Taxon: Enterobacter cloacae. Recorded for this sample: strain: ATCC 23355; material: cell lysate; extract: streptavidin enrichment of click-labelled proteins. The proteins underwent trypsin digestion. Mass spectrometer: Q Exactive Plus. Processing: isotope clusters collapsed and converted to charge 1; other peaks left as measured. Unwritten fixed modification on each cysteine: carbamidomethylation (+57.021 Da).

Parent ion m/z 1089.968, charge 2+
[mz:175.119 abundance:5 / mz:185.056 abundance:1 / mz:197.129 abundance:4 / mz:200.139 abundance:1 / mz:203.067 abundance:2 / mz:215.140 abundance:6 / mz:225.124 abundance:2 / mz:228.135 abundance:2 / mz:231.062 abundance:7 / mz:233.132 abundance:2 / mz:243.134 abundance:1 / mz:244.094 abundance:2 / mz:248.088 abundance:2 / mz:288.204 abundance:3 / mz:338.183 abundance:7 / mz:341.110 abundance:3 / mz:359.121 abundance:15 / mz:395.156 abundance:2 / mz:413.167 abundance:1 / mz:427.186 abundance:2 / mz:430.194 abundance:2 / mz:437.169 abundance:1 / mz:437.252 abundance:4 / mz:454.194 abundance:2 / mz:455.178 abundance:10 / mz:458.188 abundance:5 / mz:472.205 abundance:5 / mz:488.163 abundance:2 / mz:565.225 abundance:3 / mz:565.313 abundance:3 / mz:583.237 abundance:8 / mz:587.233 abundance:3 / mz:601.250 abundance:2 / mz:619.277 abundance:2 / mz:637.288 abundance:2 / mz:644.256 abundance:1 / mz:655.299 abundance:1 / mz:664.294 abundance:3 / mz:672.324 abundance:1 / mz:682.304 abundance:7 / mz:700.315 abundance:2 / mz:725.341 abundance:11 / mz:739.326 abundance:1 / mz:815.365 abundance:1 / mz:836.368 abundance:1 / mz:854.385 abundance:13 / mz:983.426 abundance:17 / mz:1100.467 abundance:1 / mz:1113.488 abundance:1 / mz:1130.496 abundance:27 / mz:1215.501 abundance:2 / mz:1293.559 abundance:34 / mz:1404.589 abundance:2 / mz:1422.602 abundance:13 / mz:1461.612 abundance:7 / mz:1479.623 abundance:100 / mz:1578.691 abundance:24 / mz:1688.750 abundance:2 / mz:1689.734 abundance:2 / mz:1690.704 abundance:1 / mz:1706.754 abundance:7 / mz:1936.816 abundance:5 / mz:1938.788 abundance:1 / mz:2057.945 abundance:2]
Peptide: EINDQ(+0.98)VGEYFEECQVYR (moderate) or EIN(+0.98)DQVGEYFEECQVYR (very low)
Localization is not certain.
Ions assigned (first sequence):
mz,ion
175.119,y1
200.139,int. IN-CO
215.140,a2
225.124,b2-H2O
228.135,int. IN
243.134,b2
338.183,y2
359.121,int. NDQ(+0.98)
437.252,y3
454.194,b4-H2O
455.178,b4-NH3
458.188,int. NDQ(+0.98)V
472.205,b4
565.313,y4
583.237,b5-H2O
601.250,b5
672.324,a6
682.304,b6-H2O
700.315,b6
725.341,y5
739.326,b7-H2O
836.368,y6-H2O
854.385,y6
983.426,y7
1130.496,y8
1293.559,y9
1404.589,y10-H2O
1422.602,y10
1461.612,y11-H2O
1479.623,y11
1578.691,y12
1689.734,y13-H2O
1690.704,y13-NH3
1936.816,y15